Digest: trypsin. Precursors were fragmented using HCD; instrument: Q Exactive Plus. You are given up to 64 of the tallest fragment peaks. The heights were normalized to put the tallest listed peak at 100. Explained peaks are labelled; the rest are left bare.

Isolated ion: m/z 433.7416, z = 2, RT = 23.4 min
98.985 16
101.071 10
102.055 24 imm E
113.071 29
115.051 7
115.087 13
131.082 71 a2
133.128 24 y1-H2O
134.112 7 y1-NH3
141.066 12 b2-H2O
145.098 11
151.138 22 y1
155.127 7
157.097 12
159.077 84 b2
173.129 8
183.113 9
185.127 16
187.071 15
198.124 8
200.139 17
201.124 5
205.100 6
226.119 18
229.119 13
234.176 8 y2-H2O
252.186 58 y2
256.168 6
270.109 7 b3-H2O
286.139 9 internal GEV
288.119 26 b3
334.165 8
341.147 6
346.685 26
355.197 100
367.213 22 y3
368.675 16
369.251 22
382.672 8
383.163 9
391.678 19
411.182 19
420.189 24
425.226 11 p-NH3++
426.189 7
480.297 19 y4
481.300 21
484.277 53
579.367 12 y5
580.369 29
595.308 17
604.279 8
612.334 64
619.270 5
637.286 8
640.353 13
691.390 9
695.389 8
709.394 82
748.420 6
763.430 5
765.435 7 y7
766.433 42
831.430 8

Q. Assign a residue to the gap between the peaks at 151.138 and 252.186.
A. The spacing comes out at 101.048. That corresponds to threonine (T), residue mass 101.048.

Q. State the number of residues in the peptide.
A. Number of residues: 8.

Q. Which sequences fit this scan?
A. TGEVLDTK[+4.0251], 0.99

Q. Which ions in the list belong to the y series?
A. y1, y2, y3, y4, y5 and y7.